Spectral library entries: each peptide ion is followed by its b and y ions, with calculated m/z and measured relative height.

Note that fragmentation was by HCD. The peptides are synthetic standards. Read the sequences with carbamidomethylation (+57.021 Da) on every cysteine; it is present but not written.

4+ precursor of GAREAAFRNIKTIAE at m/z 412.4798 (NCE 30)
129.066 5 (b(2))
148.060 83 (y(1))
207.608 2 (b(4)++)
219.098 17 (y(2))
243.127 4 (b(5)++)
285.167 9 (b(3))
287.156 1 (b(8)+++)
414.210 11 (b(4))
430.230 8 (b(8)++)
439.246 20 (b(12)+++)
472.780 4 (y(8)++)
476.941 25 (b(13)+++)
487.252 30 (b(9)++)
500.620 4 (b(14)+++)
506.951 5 (y(13)+++)
530.630 2 (y(14)+++)
543.794 27 (b(10)++)
546.314 10 (y(9)++)
556.284 6 (b(6))
561.324 2 (y(5))
581.833 9 (y(10)++)
607.841 100 (b(11)++)
617.351 4 (y(11)++)
658.365 16 (b(12)++)
703.352 1 (b(7))
714.907 1 (b(13)++)

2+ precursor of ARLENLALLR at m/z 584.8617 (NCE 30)
175.119 100 (y(1))
228.146 16 (b(2))
288.203 9 (y(2))
341.230 2 (b(3))
349.203 3 (b(6)++)
384.722 7 (b(7)++)
401.287 7 (y(3))
441.264 6 (b(8)++)
470.272 26 (b(4))
472.324 17 (y(4))
549.343 6 (y(9)++)
584.315 67 (b(5))
697.399 8 (b(6))
699.451 36 (y(6))
768.436 32 (b(7))
828.494 18 (y(7))
881.520 42 (b(8))
941.578 45 (y(8))
994.604 40 (b(9))

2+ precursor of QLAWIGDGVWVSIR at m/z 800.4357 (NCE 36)
175.119 17 (y(1))
242.150 36 (b(2))
288.203 4 (y(2))
313.187 45 (b(3))
375.235 11 (y(3))
474.303 8 (y(4))
499.266 5 (b(4))
660.383 14 (y(5))
759.451 4 (y(6))
816.473 71 (y(7))
931.500 12 (y(8))
988.521 100 (y(9))
1101.605 55 (y(10))
1287.684 30 (y(11))
1358.722 28 (y(12))

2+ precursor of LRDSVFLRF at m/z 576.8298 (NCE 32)
166.086 26 (y(1))
270.192 20 (b(2))
322.187 5 (y(2))
385.219 24 (b(3))
435.271 7 (y(3))
472.251 5 (b(4))
494.290 47 (b(8)++)
520.288 12 (y(8)++)
571.320 28 (b(5))
582.340 24 (y(4))
681.408 12 (y(5))
718.388 52 (b(6))
768.440 44 (y(6))
831.472 41 (b(7))
883.467 100 (y(7))

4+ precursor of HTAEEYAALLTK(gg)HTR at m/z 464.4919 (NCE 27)
175.119 7 (y(1))
239.114 10 (b(2))
276.167 9 (y(2))
284.622 2 (b(5)++)
310.151 7 (b(3))
328.185 5 (y(4)++)
351.877 4 (y(8)+++)
366.153 4 (b(6)++)
375.556 3 (y(9)+++)
378.709 16 (y(5)++)
401.672 5 (b(7)++)
413.226 14 (y(3))
429.910 4 (y(10)+++)
435.251 53 (y(6)++)
439.194 24 (b(4))
491.793 55 (y(7)++)
527.312 99 (y(8)++)
562.830 79 (y(9)++)
568.236 100 (b(5))
644.362 15 (y(10)++)
655.363 14 (y(4))
708.883 2 (y(11)++)
731.299 46 (b(6))
756.411 34 (y(5))
802.337 13 (b(7))
869.495 21 (y(6))
873.374 7 (b(8))
982.579 4 (y(7))

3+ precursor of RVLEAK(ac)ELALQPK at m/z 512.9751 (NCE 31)
147.113 6 (y(1))
244.166 100 (y(2))
256.177 4 (b(2))
278.676 2 (y(5)++)
335.218 5 (y(6)++)
369.261 12 (b(3))
370.227 17 (b(6)++)
372.224 13 (y(3))
434.748 16 (b(7)++)
484.792 5 (y(8)++)
485.308 40 (y(4))
491.290 6 (b(8)++)
498.303 40 (b(4))
526.809 2 (b(9)++)
556.345 96 (y(5))
569.341 47 (b(5))
669.429 77 (y(6))
739.446 57 (b(6))
798.472 69 (y(7))
868.489 92 (b(7))
968.578 2 (y(8))
981.573 7 (b(8))
1052.610 10 (b(9))
1165.694 2 (b(10))

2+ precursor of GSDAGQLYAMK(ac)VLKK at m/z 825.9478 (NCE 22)
147.113 29 (y(1))
275.208 11 (y(2))
331.125 8 (b(4))
388.292 12 (y(3))
487.360 10 (y(4))
516.205 24 (b(6))
629.289 33 (b(7))
632.378 12 (y(10)++)
657.466 11 (y(5))
660.889 36 (y(11)++)
696.408 93 (y(12)++)
752.895 6 (b(14)++)
753.921 32 (y(13)++)
788.506 24 (y(6))
792.352 27 (b(8))
797.437 9 (y(14)++)
859.543 50 (y(7))
863.389 8 (b(9))
1022.607 100 (y(8))
1135.691 62 (y(9))
1164.535 8 (b(11))
1320.771 28 (y(11))
1376.688 23 (b(13))

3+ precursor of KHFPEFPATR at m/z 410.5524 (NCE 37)
175.119 28 (y(1))
207.118 1 (b(3)++)
222.632 21 (y(4)++)
266.161 13 (b(2))
276.167 12 (y(2))
320.166 1 (b(5)++)
347.204 43 (y(3))
409.214 2 (y(7)++)
413.230 20 (b(3))
444.257 100 (y(4))
510.282 1 (b(4))
591.325 11 (y(5))
639.325 8 (b(5))
720.367 3 (y(6))
817.420 1 (y(7))

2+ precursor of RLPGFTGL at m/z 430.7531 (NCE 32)
132.102 100 (y(1))
189.123 89 (y(2))
270.192 34 (b(2))
290.171 13 (y(3))
336.695 5 (b(6)++)
424.267 81 (b(4))
571.335 73 (b(5))
591.314 7 (y(6))
672.383 44 (b(6))
729.404 56 (b(7))

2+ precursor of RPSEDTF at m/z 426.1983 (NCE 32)
166.086 62 (y(1))
254.161 12 (b(2))
267.134 6 (y(2))
341.193 5 (b(3))
343.659 2 (b(6)++)
470.236 15 (b(4))
585.263 100 (b(5))
686.310 28 (b(6))